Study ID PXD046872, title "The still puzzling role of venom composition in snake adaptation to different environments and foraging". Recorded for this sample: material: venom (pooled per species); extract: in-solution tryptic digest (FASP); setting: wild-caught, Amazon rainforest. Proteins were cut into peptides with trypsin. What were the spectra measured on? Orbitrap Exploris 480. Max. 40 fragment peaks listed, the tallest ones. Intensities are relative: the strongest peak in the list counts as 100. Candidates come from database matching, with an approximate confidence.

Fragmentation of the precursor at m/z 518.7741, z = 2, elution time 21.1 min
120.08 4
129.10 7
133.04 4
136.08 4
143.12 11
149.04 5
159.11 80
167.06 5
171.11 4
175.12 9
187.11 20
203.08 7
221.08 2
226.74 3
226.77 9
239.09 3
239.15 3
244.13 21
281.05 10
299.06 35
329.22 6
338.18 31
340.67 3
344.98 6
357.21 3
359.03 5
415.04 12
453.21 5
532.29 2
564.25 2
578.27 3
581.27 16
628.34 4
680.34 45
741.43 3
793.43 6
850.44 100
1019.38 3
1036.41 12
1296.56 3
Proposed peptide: SVGIVQDYR [75%]
Peaks accounted for: {"136.08": "Y immonium", "143.12": "internal GI-CO", "159.11": "a2+", "171.11": "internal GI", "175.12": "y1+", "187.11": "b2+", "244.13": "b3+", "329.22": "a4+", "338.18": "y2+", "340.67": "y5++", "357.21": "b4+", "453.21": "y3+", "581.27": "y4+", "680.34": "y5+", "793.43": "y6+", "850.44": "y7+"}